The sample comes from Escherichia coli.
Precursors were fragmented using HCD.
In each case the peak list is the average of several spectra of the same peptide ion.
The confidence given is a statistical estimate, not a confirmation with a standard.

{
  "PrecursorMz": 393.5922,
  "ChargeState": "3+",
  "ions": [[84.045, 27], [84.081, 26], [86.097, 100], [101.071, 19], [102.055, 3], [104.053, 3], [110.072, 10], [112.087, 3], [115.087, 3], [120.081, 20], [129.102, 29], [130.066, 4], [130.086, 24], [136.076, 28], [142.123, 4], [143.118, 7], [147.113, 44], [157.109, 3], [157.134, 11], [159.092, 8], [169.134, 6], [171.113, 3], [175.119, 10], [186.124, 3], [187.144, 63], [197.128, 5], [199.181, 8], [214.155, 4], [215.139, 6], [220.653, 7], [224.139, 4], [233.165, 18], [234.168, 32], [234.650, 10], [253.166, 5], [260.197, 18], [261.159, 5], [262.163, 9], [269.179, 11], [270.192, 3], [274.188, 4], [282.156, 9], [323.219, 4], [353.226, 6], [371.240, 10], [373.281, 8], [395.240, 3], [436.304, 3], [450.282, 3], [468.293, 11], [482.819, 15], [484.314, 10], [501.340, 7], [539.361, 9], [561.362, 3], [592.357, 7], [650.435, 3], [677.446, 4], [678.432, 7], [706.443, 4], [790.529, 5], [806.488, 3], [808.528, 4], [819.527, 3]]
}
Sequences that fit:
1. TIRPPLQLIK (confidence 0.99)
PTMs: none | Elemental formula: C55H99N15O13 | Cleavages seen: 8 of 9 | From protein: Phosphate acetyltransferase (pta, P0A9M8) | Location: 520-529 | Taxon: Escherichia coli
Identified fragments: 147.113 is y1; 260.197 is y2; 373.281 is y3; 187.144 is y3++; 501.340 is y4; 808.528 is y7; 482.819 is y8++; 539.361 is y9++; 215.139 is b2; 371.240 is b3; 186.124 is b3++; 468.293 is b4; 234.650 is b4++; 678.432 is b6; 806.488 is b7; 129.102 is y1-H2O; 130.086 is y1-NH3; 484.314 is y4-NH3; 197.128 is b2-H2O; 353.226 is b3-H2O; 450.282 is b4-H2O; 650.435 is a6; 270.192 is internal-IR; 84.045 is Q-NH3 immonium; 84.081 is K-NH3 immonium; 86.097 is L/I immonium; 101.071 is Q immonium; 112.087 is R-NH3 immonium